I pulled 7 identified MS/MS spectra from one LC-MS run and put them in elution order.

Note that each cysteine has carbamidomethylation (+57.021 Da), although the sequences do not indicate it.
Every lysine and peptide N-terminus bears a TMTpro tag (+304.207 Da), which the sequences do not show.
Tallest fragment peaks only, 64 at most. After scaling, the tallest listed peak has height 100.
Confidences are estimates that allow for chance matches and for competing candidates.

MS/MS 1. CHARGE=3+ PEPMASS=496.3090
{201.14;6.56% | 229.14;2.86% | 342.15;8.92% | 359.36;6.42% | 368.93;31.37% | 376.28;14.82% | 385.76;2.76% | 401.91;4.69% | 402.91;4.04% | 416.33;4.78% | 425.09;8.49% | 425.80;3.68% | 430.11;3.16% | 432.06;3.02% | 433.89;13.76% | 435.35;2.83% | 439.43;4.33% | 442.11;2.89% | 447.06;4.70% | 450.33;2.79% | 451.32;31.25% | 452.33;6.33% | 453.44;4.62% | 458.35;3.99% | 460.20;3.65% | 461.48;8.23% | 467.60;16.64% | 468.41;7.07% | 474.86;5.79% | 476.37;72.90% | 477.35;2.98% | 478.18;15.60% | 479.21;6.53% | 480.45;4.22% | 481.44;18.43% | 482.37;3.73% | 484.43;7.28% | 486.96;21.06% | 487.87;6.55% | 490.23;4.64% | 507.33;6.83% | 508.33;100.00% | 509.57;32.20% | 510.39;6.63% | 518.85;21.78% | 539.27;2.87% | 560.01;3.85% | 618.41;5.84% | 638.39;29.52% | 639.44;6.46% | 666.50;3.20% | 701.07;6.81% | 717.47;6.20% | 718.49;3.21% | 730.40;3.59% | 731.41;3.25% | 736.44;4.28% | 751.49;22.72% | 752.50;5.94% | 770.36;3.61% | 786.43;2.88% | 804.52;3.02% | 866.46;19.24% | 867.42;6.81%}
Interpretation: YLAVPTSK (prob. 95%)
Bond coverage: 3 of 7
Protein: Vascular endothelial growth factor receptor 1 (FLT1, P17948)
Annotation:
{201.14;6.56% none | 229.14;2.86% none | 342.15;8.92% none | 359.36;6.42% none | 368.93;31.37% y4++ | 376.28;14.82% b4++ | 385.76;2.76% none | 401.91;4.69% none | 402.91;4.04% none | 416.33;4.78% none | 425.09;8.49% b5++ | 425.80;3.68% none | 430.11;3.16% none | 432.06;3.02% none | 433.89;13.76% none | 435.35;2.83% none | 439.43;4.33% none | 442.11;2.89% none | 447.06;4.70% none | 450.33;2.79% none | 451.32;31.25% y1 | 452.33;6.33% y1 isotope | 453.44;4.62% none | 458.35;3.99% none | 460.20;3.65% none | 461.48;8.23% none | 467.60;16.64% none | 468.41;7.07% none | 474.86;5.79% none | 476.37;72.90% none | 477.35;2.98% none | 478.18;15.60% none | 479.21;6.53% none | 480.45;4.22% none | 481.44;18.43% none | 482.37;3.73% none | 484.43;7.28% none | 486.96;21.06% none | 487.87;6.55% none | 490.23;4.64% none | 507.33;6.83% none | 508.33;100.00% none | 509.57;32.20% none | 510.39;6.63% none | 518.85;21.78% b7++ | 539.27;2.87% none | 560.01;3.85% none | 618.41;5.84% none | 638.39;29.52% none | 639.44;6.46% none | 666.50;3.20% none | 701.07;6.81% none | 717.47;6.20% none | 718.49;3.21% none | 730.40;3.59% none | 731.41;3.25% none | 736.44;4.28% y4 | 751.49;22.72% b4 | 752.50;5.94% b4 isotope | 770.36;3.61% none | 786.43;2.88% none | 804.52;3.02% none | 866.46;19.24% none | 867.42;6.81% none}

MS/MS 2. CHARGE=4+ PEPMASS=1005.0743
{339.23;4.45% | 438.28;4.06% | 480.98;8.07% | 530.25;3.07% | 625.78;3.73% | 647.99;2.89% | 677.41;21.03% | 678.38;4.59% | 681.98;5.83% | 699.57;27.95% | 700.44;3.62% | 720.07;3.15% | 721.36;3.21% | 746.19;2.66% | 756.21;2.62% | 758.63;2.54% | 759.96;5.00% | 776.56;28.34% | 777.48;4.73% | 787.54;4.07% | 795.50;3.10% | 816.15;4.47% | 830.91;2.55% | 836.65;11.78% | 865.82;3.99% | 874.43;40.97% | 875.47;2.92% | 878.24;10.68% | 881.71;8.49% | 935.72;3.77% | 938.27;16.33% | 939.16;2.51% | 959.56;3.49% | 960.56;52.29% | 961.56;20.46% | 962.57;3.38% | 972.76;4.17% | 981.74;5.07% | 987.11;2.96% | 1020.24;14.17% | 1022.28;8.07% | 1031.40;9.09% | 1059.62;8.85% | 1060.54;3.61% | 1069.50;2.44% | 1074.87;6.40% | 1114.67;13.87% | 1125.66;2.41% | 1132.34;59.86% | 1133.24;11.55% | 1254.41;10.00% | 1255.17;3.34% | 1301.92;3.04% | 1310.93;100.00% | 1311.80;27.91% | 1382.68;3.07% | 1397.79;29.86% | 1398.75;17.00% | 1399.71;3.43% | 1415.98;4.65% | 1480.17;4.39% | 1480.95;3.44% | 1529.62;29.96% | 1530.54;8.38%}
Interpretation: KGGQTVDSGLPLLSVSDPFIPLQVPDAPEK (prob. 99%)
Bond coverage: 14 of 29
Protein: AP2-associated protein kinase 1 (AAK1, Q2M2I8)
Annotation:
{339.23;4.45% y3++ | 438.28;4.06% none | 480.98;8.07% y6++ | 530.25;3.07% none | 625.78;3.73% none | 647.99;2.89% b7++ | 677.41;21.03% y3 | 678.38;4.59% y3 isotope | 681.98;5.83% none | 699.57;27.95% y10++ | 700.44;3.62% none | 720.07;3.15% b9++ | 721.36;3.21% none | 746.19;2.66% none | 756.21;2.62% none | 758.63;2.54% none | 759.96;5.00% none | 776.56;28.34% b2-H2O or b10++ | 777.48;4.73% none | 787.54;4.07% none | 795.50;3.10% none | 816.15;4.47% none | 830.91;2.55% none | 836.65;11.78% none | 865.82;3.99% none | 874.43;40.97% none | 875.47;2.92% none | 878.24;10.68% y13++ | 881.71;8.49% b12++ | 935.72;3.77% y14++ | 938.27;16.33% b13++ | 939.16;2.51% none | 959.56;3.49% none | 960.56;52.29% y6 | 961.56;20.46% y6 isotope | 962.57;3.38% none | 972.76;4.17% none | 981.74;5.07% b14++ | 987.11;2.96% none | 1020.24;14.17% none | 1022.28;8.07% b15-H2O++ | 1031.40;9.09% b15++ | 1059.62;8.85% y7 | 1060.54;3.61% y7 isotope | 1069.50;2.44% none | 1074.87;6.40% b16++ | 1114.67;13.87% none | 1125.66;2.41% none | 1132.34;59.86% b17++ | 1133.24;11.55% none | 1254.41;10.00% b19++ | 1255.17;3.34% none | 1301.92;3.04% none | 1310.93;100.00% b20++ | 1311.80;27.91% none | 1382.68;3.07% none | 1397.79;29.86% y10 | 1398.75;17.00% y10 isotope | 1399.71;3.43% none | 1415.98;4.65% b22++ | 1480.17;4.39% b23++ | 1480.95;3.44% none | 1529.62;29.96% b24++ | 1530.54;8.38% none}

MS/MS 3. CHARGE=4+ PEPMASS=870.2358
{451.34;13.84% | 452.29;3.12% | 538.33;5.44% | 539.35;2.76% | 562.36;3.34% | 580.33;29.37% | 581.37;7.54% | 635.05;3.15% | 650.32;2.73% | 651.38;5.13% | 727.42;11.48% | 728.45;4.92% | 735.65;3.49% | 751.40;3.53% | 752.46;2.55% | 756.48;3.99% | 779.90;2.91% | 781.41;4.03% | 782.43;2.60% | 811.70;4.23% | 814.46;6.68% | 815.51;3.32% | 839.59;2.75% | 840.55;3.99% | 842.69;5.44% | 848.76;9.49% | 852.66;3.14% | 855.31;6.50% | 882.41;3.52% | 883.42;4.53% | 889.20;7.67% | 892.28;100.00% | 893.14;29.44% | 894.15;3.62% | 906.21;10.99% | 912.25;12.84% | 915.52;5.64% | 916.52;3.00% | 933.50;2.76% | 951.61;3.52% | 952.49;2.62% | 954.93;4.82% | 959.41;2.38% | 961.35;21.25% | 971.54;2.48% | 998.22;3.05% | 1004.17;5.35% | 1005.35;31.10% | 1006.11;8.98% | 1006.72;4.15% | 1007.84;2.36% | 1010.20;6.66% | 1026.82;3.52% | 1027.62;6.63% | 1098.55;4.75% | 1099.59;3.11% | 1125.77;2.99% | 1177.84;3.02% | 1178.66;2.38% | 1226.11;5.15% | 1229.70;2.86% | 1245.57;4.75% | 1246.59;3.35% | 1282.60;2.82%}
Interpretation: AALVGGTTMIIDHVVPEPGSSLLTSFEK (prob. 90%)
Bond coverage: 7 of 27
Protein: Dihydropyrimidinase-related protein 1 (CRMP1, Q14194)
Annotation:
{451.34;13.84% y1 | 452.29;3.12% y1 isotope | 538.33;5.44% none | 539.35;2.76% none | 562.36;3.34% none | 580.33;29.37% y2 | 581.37;7.54% y2 isotope | 635.05;3.15% none | 650.32;2.73% none | 651.38;5.13% none | 727.42;11.48% y3 | 728.45;4.92% y3 isotope | 735.65;3.49% none | 751.40;3.53% none | 752.46;2.55% none | 756.48;3.99% none | 779.90;2.91% none | 781.41;4.03% none | 782.43;2.60% none | 811.70;4.23% none | 814.46;6.68% y4 | 815.51;3.32% y4 isotope | 839.59;2.75% none | 840.55;3.99% none | 842.69;5.44% none | 848.76;9.49% y13++ | 852.66;3.14% none | 855.31;6.50% none | 882.41;3.52% none | 883.42;4.53% none | 889.20;7.67% none | 892.28;100.00% b15++ | 893.14;29.44% none | 894.15;3.62% none | 906.21;10.99% none | 912.25;12.84% none | 915.52;5.64% y5 | 916.52;3.00% y5 isotope | 933.50;2.76% none | 951.61;3.52% none | 952.49;2.62% none | 954.93;4.82% none | 959.41;2.38% none | 961.35;21.25% none | 971.54;2.48% none | 998.22;3.05% none | 1004.17;5.35% none | 1005.35;31.10% b17++ | 1006.11;8.98% none | 1006.72;4.15% none | 1007.84;2.36% none | 1010.20;6.66% none | 1026.82;3.52% none | 1027.62;6.63% none | 1098.55;4.75% none | 1099.59;3.11% none | 1125.77;2.99% none | 1177.84;3.02% none | 1178.66;2.38% none | 1226.11;5.15% none | 1229.70;2.86% none | 1245.57;4.75% none | 1246.59;3.35% none | 1282.60;2.82% none}

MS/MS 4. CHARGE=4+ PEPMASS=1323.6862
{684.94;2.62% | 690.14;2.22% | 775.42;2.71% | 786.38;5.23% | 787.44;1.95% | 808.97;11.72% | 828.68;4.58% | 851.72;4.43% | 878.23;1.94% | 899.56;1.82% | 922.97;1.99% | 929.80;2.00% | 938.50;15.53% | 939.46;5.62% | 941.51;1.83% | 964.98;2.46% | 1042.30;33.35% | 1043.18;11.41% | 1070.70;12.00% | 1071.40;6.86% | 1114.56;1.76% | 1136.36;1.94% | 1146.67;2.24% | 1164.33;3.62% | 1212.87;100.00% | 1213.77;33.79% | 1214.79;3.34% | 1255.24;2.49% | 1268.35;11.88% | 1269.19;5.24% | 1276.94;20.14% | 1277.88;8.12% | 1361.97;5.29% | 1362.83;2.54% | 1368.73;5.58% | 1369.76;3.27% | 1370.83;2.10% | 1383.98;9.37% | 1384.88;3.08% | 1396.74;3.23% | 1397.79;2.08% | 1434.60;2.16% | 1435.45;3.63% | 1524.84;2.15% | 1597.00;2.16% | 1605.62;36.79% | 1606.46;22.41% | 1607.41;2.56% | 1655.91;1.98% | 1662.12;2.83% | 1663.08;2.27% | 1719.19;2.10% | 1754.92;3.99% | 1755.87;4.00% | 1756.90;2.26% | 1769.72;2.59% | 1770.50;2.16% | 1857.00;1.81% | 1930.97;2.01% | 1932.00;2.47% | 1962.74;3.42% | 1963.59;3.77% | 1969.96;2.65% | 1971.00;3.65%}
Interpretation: LGDNAYPFTLQMVTNLPCSVTLQPGPEDAGKPCGIDFEVK (prob. 90%)
Bond coverage: 14 of 39
Protein: Arrestin-C (ARR3, P36575)
Annotation:
{684.94;2.62% y9++ | 690.14;2.22% none | 775.42;2.71% b5 | 786.38;5.23% none | 787.44;1.95% none | 808.97;11.72% none | 828.68;4.58% none | 851.72;4.43% none | 878.23;1.94% none | 899.56;1.82% none | 922.97;1.99% none | 929.80;2.00% none | 938.50;15.53% b6 | 939.46;5.62% b6 isotope | 941.51;1.83% y5 | 964.98;2.46% none | 1042.30;33.35% b16++ | 1043.18;11.41% none | 1070.70;12.00% y24+++ | 1071.40;6.86% none | 1114.56;1.76% none | 1136.36;1.94% none | 1146.67;2.24% none | 1164.33;3.62% none | 1212.87;100.00% y17++ | 1213.77;33.79% none | 1214.79;3.34% none | 1255.24;2.49% none | 1268.35;11.88% none | 1269.19;5.24% none | 1276.94;20.14% y18++ | 1277.88;8.12% none | 1361.97;5.29% none | 1362.83;2.54% none | 1368.73;5.58% y9 | 1369.76;3.27% y9 isotope | 1370.83;2.10% none | 1383.98;9.37% y20++ | 1384.88;3.08% none | 1396.74;3.23% b10 | 1397.79;2.08% b10 isotope | 1434.60;2.16% none | 1435.45;3.63% none | 1524.84;2.15% b11 | 1597.00;2.16% none | 1605.62;36.79% y24++ | 1606.46;22.41% none | 1607.41;2.56% none | 1655.91;1.98% b12 | 1662.12;2.83% y25++ | 1663.08;2.27% none | 1719.19;2.10% y26++ | 1754.92;3.99% b13 | 1755.87;4.00% b13 isotope | 1756.90;2.26% none | 1769.72;2.59% y27++ | 1770.50;2.16% none | 1857.00;1.81% none | 1930.97;2.01% none | 1932.00;2.47% none | 1962.74;3.42% b31++ | 1963.59;3.77% none | 1969.96;2.65% b15 | 1971.00;3.65% b15 isotope}

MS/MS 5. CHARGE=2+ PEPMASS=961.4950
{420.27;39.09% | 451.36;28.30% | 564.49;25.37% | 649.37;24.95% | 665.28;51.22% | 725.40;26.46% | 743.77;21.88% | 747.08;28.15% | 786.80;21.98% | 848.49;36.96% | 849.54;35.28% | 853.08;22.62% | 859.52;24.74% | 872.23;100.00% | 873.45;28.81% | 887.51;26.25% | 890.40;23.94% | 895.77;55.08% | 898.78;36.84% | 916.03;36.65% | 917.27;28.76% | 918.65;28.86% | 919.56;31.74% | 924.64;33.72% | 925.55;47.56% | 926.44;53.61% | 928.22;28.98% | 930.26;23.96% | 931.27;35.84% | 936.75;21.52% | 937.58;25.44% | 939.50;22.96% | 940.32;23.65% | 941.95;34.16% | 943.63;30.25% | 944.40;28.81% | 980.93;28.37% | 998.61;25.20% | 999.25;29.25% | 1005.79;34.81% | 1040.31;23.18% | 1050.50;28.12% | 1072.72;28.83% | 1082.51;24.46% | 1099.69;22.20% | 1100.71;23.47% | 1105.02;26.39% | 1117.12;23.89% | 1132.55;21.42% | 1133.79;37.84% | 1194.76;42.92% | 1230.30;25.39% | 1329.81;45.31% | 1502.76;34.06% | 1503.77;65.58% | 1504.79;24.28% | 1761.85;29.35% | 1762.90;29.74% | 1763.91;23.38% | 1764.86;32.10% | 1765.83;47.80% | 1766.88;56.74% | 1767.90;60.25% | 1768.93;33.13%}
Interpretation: DFSAFINLVEFCR (prob. 90%)
Bond coverage: 5 of 12
Protein: DNA-dependent protein kinase catalytic subunit (PRKDC, P78527)
Annotation:
{420.27;39.09% b1 | 451.36;28.30% none | 564.49;25.37% none | 649.37;24.95% none | 665.28;51.22% none | 725.40;26.46% b4 | 743.77;21.88% none | 747.08;28.15% none | 786.80;21.98% none | 848.49;36.96% none | 849.54;35.28% none | 853.08;22.62% none | 859.52;24.74% none | 872.23;100.00% b5 | 873.45;28.81% none | 887.51;26.25% none | 890.40;23.94% none | 895.77;55.08% none | 898.78;36.84% none | 916.03;36.65% none | 917.27;28.76% none | 918.65;28.86% none | 919.56;31.74% none | 924.64;33.72% none | 925.55;47.56% none | 926.44;53.61% none | 928.22;28.98% none | 930.26;23.96% none | 931.27;35.84% none | 936.75;21.52% none | 937.58;25.44% y7 | 939.50;22.96% none | 940.32;23.65% none | 941.95;34.16% none | 943.63;30.25% none | 944.40;28.81% none | 980.93;28.37% none | 998.61;25.20% none | 999.25;29.25% none | 1005.79;34.81% none | 1040.31;23.18% none | 1050.50;28.12% y8 | 1072.72;28.83% none | 1082.51;24.46% b7-NH3 | 1099.69;22.20% b7 | 1100.71;23.47% none | 1105.02;26.39% none | 1117.12;23.89% none | 1132.55;21.42% none | 1133.79;37.84% none | 1194.76;42.92% none | 1230.30;25.39% none | 1329.81;45.31% none | 1502.76;34.06% y12 | 1503.77;65.58% none | 1504.79;24.28% none | 1761.85;29.35% none | 1762.90;29.74% none | 1763.91;23.38% none | 1764.86;32.10% none | 1765.83;47.80% none | 1766.88;56.74% none | 1767.90;60.25% none | 1768.93;33.13% none}

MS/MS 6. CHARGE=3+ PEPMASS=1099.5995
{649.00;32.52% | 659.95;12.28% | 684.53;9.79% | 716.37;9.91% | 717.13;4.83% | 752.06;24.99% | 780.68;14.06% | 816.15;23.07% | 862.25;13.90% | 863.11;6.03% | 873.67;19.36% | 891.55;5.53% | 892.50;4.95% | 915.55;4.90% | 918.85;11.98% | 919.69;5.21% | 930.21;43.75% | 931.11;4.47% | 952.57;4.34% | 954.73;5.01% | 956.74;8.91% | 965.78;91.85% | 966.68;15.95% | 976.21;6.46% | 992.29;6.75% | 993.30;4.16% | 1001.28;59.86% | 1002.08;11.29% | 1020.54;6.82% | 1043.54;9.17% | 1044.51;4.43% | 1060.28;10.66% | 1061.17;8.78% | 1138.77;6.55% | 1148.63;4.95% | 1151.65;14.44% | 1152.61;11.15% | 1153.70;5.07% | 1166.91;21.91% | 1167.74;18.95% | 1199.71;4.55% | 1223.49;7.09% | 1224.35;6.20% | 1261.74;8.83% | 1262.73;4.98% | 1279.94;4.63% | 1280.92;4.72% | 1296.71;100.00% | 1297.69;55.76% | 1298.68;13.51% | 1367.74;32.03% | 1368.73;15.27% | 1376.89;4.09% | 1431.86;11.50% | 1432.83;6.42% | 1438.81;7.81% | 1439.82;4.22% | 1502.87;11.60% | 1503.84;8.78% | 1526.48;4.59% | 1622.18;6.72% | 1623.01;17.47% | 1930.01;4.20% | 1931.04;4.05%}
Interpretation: SWSLLEQLGLAGADLAAPGVQQQLELER (prob. 90%)
Bond coverage: 15 of 27
Protein: Serine/threonine-protein kinase N1 (PKN1, Q16512)
Annotation:
{649.00;32.52% y11++ | 659.95;12.28% b9++ | 684.53;9.79% y12++ | 716.37;9.91% none | 717.13;4.83% none | 752.06;24.99% b11++ | 780.68;14.06% b12++ | 816.15;23.07% b13++ | 862.25;13.90% none | 863.11;6.03% none | 873.67;19.36% b14++ or b5-H2O | 891.55;5.53% b5 | 892.50;4.95% none | 915.55;4.90% y7 | 918.85;11.98% none | 919.69;5.21% none | 930.21;43.75% b15++ | 931.11;4.47% none | 952.57;4.34% none | 954.73;5.01% none | 956.74;8.91% b16-H2O++ | 965.78;91.85% b16++ | 966.68;15.95% none | 976.21;6.46% none | 992.29;6.75% b17-H2O++ | 993.30;4.16% none | 1001.28;59.86% b17++ | 1002.08;11.29% none | 1020.54;6.82% b6 | 1043.54;9.17% y8 | 1044.51;4.43% y8 isotope | 1060.28;10.66% none | 1061.17;8.78% none | 1138.77;6.55% none | 1148.63;4.95% b7 | 1151.65;14.44% none | 1152.61;11.15% none | 1153.70;5.07% none | 1166.91;21.91% none | 1167.74;18.95% none | 1199.71;4.55% y10 | 1223.49;7.09% none | 1224.35;6.20% none | 1261.74;8.83% b8 | 1262.73;4.98% b8 isotope | 1279.94;4.63% none | 1280.92;4.72% none | 1296.71;100.00% y11 | 1297.69;55.76% y11 isotope | 1298.68;13.51% none | 1367.74;32.03% y12 | 1368.73;15.27% y12 isotope | 1376.89;4.09% none | 1431.86;11.50% b10 | 1432.83;6.42% b10 isotope | 1438.81;7.81% y13 | 1439.82;4.22% y13 isotope | 1502.87;11.60% b11 | 1503.84;8.78% b11 isotope | 1526.48;4.59% none | 1622.18;6.72% none | 1623.01;17.47% none | 1930.01;4.20% b16 | 1931.04;4.05% b16 isotope}

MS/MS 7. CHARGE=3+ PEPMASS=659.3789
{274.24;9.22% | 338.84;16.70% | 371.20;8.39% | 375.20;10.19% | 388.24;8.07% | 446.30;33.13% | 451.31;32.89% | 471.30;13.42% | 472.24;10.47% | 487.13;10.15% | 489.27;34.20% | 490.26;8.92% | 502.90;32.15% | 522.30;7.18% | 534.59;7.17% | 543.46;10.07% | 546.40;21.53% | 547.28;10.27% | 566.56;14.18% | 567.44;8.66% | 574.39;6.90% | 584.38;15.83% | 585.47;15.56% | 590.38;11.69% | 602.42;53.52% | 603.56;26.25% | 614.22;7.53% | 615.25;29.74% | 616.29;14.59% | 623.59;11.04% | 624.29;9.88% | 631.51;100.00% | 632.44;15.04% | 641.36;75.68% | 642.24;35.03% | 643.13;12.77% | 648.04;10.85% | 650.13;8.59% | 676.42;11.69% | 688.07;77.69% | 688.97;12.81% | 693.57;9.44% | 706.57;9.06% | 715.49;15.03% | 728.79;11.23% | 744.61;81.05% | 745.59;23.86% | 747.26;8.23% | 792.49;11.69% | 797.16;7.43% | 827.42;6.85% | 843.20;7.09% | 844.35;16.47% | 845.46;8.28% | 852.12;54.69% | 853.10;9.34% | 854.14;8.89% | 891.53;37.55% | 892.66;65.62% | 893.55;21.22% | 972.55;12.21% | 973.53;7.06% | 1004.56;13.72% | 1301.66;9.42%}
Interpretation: CVDLVIQELINTVR (prob. 99%)
Bond coverage: 8 of 13
Protein: Dynamin-2 (DNM2, P50570)
Annotation:
{274.24;9.22% y2 | 338.84;16.70% none | 371.20;8.39% none | 375.20;10.19% y3 | 388.24;8.07% none | 446.30;33.13% b5++ | 451.31;32.89% none | 471.30;13.42% y4-H2O | 472.24;10.47% none | 487.13;10.15% y8++ | 489.27;34.20% y4 | 490.26;8.92% y4 isotope | 502.90;32.15% b6++ | 522.30;7.18% none | 534.59;7.17% y9-H2O++ | 543.46;10.07% y9++ | 546.40;21.53% b2-H2O | 547.28;10.27% b2-H2O isotope | 566.56;14.18% none | 567.44;8.66% none | 574.39;6.90% none | 584.38;15.83% none | 585.47;15.56% none | 590.38;11.69% none | 602.42;53.52% y5 | 603.56;26.25% y5 isotope | 614.22;7.53% none | 615.25;29.74% none | 616.29;14.59% none | 623.59;11.04% none | 624.29;9.88% none | 631.51;100.00% b8++ | 632.44;15.04% none | 641.36;75.68% none | 642.24;35.03% none | 643.13;12.77% none | 648.04;10.85% none | 650.13;8.59% none | 676.42;11.69% none | 688.07;77.69% b9++ | 688.97;12.81% none | 693.57;9.44% none | 706.57;9.06% none | 715.49;15.03% y6 | 728.79;11.23% none | 744.61;81.05% b10++ | 745.59;23.86% none | 747.26;8.23% none | 792.49;11.69% b4 | 797.16;7.43% none | 827.42;6.85% y7-NH3 | 843.20;7.09% b12-H2O++ | 844.35;16.47% none | 845.46;8.28% none | 852.12;54.69% b12++ | 853.10;9.34% none | 854.14;8.89% none | 891.53;37.55% b5 | 892.66;65.62% b13-H2O++ | 893.55;21.22% none | 972.55;12.21% y8 | 973.53;7.06% y8 isotope | 1004.56;13.72% b6 | 1301.66;9.42% none}

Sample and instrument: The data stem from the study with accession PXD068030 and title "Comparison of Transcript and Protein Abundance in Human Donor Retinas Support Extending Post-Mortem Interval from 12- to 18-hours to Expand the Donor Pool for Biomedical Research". Biological source: Homo sapiens. The study tested whether extending the post-mortem interval from 12 to 18 hours changes transcript and protein abundance in human donor retinas. Paired eyes from 7 donors were used: the right eye retina was preserved at 12 hours and the left eye at 18 hours. Proteins were measured by TMTpro 16-plex quantitative proteomics, with all samples in one multiplex split into high-pH fractions. The sample: material: retina (macular punch inferior to fovea); mixed in multiplex: post-mortem interval 12 h and 18 h, 7 donors; fraction: high pH fraction 32% acetonitrile. enzyme=trypsin. The mass spectrometer used was Orbitrap Eclipse, with CID as the fragmentation method. Low-resolution MS/MS; allow 0.5 m/z on fragment masses.